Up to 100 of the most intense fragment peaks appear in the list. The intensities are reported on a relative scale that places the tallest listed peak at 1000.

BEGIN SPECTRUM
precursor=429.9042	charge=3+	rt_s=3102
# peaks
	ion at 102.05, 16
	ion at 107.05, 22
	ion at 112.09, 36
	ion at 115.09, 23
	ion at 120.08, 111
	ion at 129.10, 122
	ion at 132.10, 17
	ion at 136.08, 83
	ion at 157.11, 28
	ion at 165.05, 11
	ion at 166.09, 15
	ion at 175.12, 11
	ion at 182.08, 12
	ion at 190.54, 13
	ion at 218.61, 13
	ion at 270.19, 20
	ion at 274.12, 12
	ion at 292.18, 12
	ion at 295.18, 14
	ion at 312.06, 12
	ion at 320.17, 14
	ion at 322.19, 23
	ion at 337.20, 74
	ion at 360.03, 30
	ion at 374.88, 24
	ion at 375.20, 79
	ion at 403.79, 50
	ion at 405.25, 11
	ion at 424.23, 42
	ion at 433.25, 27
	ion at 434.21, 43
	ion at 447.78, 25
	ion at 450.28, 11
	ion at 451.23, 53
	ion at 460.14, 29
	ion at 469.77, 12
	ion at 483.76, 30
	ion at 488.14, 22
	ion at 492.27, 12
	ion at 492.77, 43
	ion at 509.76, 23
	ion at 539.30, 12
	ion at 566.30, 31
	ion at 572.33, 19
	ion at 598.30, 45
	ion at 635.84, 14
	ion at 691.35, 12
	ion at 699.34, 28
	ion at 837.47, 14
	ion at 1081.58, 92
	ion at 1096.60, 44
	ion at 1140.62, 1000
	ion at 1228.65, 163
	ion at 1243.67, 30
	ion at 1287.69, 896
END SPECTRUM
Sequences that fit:
  RLYRTFERF (prob. 99%)
Modified residues: none
Molecular formula: C60H90N18O14
Monoisotopic mass: 1286.6884 Da
Intensity explained: 41%
Bonds covered: 8 of 8
Measured neutral mass: 1286.691 Da
Order not shown by the fragments: none
Fragment assignments: immonium E (102.05), immonium R-NH3 (112.09), immonium F (120.08), immonium Y (136.08), y1 (166.09), b2 (270.19), b4++ (295.18), y2 (322.19), precursor-NH3+++ (424.23), b3 (433.25), y3 (451.23), b7++ (483.76), y7++ (509.76), y8++ (566.30), b4-NH3 (572.33), y4 (598.30), y5 (699.34), b6 (837.47), precursor (1287.69)

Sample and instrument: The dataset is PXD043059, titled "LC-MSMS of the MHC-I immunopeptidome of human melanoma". The biological source of the sample is Homo sapiens. Sample conditions: extract: MHC class I immunoprecipitated peptides. Proteolytic digestion was not part of the sample preparation. Recorded on orbitrap.